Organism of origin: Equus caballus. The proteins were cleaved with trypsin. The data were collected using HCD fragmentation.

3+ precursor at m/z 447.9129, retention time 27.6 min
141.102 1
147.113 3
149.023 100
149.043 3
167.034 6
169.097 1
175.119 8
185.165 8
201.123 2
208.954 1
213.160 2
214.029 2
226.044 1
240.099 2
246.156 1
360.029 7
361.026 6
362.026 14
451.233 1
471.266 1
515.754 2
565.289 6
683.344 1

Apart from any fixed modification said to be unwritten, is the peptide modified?
No modification to report.

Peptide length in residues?
It contains 11 residues.

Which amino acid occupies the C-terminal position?
Arginine (R)

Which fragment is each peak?
175.119 (y1 +R) | 246.156 (y2 +A) | 451.233 (y7++) | 515.754 (y8++ +E) | 565.289 (y9++ +V) | 213.160 (b2 +VL) | 185.165 (a2)

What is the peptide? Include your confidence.
VLVEQQQDRAR
Probability correct: 0.99

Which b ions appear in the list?
b2.

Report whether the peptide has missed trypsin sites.
Uncut after R9; total 1.

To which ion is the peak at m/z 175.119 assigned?
The peak at m/z 175.119 is assigned to y1, which represents the last residue (R), charge 1+.